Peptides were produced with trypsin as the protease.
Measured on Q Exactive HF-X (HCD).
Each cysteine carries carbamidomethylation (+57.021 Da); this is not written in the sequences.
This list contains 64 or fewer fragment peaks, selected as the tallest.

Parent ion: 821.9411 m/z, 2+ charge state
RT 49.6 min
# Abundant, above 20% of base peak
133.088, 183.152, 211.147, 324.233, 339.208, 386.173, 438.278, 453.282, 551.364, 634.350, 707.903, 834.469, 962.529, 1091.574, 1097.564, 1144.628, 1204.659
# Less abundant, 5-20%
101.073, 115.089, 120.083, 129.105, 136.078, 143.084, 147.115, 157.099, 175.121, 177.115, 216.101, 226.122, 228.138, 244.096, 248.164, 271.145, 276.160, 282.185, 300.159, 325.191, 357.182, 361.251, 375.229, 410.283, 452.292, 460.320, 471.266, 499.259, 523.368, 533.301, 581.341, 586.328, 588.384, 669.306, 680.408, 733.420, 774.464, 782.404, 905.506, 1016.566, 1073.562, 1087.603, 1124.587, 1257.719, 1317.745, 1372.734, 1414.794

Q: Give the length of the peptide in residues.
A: The peptide has 15 residues.

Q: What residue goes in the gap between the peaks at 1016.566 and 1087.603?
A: That is a gap of 71.037, so it matches alanine (A) (residue mass 71.037).

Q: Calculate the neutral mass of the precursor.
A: 1641.868 Da, found by subtracting 1.00728 from the m/z and multiplying the difference by 2.

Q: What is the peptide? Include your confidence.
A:
1. AAQDLGANQWQVLTK: firm, 99%

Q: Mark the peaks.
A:
101.073  immonium Q
115.089  a2
129.105  y1-18
143.084  b2
147.115  y1
248.164  y2
271.145  b3
361.251  y3
386.173  b4
460.320  y4
471.266  a5
499.259  b5
588.384  y5
774.464  y6
1016.566  y8
1087.603  y9
1144.628  y10
1257.719  y11
1372.734  y12
Probable co-eluting peptide: VGAPLIEGATVTGTVEK (2+), giving b2 157.099, b3 228.138, y2 276.160, b4 325.191, y3 375.229, b5 438.278, y5 533.301, b6 551.364, y6 634.350, b7 680.408, y7 733.420, y8 834.469, y9 905.506, y10 962.529, y11 1091.574, y12 1204.659, y13 1317.745, y14 1414.794